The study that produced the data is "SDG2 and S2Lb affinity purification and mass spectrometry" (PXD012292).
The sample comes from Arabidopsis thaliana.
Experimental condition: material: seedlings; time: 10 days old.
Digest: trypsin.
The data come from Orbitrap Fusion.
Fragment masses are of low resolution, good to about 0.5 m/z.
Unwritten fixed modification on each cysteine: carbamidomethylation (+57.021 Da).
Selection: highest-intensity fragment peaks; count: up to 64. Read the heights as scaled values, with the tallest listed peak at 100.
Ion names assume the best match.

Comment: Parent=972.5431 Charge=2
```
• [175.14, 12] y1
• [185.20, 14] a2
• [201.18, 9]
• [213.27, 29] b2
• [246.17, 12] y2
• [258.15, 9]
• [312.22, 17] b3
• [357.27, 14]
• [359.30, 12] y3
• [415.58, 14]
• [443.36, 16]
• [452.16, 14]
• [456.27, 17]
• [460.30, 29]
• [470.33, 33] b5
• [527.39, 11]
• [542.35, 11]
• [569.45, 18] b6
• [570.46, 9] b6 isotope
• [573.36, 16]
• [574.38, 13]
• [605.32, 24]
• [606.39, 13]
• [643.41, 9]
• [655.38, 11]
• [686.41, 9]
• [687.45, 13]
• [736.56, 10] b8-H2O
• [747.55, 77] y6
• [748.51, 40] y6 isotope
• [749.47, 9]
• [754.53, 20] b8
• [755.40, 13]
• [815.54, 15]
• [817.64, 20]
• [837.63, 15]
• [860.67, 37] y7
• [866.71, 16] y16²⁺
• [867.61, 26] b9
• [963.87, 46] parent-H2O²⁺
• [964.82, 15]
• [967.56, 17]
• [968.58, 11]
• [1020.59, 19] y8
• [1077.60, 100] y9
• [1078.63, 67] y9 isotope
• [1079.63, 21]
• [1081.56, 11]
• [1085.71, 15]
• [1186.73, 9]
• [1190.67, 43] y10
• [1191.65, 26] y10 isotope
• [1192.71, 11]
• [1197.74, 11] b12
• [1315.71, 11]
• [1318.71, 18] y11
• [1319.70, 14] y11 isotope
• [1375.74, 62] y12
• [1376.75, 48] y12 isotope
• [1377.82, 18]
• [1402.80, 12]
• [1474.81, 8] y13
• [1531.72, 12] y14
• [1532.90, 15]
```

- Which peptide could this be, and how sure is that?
  VIVTGVGQIGCIPYQLAR (99%)

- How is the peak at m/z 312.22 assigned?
  That peak, m/z 312.22, is b3: the first 3 residues (VIV), charge 1+.